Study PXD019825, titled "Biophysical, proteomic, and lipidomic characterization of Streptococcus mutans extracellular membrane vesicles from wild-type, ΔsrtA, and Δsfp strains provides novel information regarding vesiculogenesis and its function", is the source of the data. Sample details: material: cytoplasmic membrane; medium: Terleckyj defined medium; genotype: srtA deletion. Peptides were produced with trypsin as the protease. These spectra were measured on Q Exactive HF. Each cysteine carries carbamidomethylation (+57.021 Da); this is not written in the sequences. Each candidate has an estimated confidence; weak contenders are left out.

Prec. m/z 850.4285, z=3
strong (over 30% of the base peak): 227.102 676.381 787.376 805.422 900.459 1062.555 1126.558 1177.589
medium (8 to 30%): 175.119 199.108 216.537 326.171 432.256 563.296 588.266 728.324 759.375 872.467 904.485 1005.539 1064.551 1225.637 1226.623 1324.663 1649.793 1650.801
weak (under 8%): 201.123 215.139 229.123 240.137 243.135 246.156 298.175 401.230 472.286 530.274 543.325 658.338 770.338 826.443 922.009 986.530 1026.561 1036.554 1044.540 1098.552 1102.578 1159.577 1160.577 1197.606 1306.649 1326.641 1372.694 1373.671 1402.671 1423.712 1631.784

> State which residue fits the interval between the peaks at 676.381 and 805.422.
The residue matching the gap of 129.041 is glutamate (E), residue mass 129.043.

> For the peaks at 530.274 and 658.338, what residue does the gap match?
A difference of 128.064 is observed; it matches glutamine (Q), residue mass 128.059.

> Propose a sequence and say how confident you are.
RIMEQEIPEVFDGTVEIMSVAR - 99%

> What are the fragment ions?
175.119 -> y1+, 199.108 -> internal-PE-CO, 201.123 -> b3++, 215.139 -> internal-EI-CO, 227.102 -> internal-PE, 243.135 -> internal-EI, 246.156 -> y2+, 326.171 -> internal-PEV, 401.230 -> b3+, 432.256 -> y4+, 530.274 -> b4+, 563.296 -> y5+, 588.266 -> internal-PEVFD, 658.338 -> b5+, 676.381 -> y6+, 787.376 -> b6+, 805.422 -> y7+, 872.467 -> a7+, 900.459 -> b7+, 904.485 -> y8+, 1005.539 -> y9+, 1044.540 -> y10-H2O+, 1062.555 -> y10+, 1126.558 -> b9+, 1159.577 -> y11-H2O+, 1160.577 -> y11-NH3+, 1177.589 -> y11+, 1225.637 -> b10+, 1306.649 -> y12-H2O+, 1324.663 -> y12+, 1372.694 -> b11+, 1423.712 -> y13+

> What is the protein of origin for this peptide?
Transcription termination/antitermination protein NusA (nusA, A0AAX1K075), residues 206 to 227.

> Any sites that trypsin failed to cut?
1, on the C-terminal side of R1.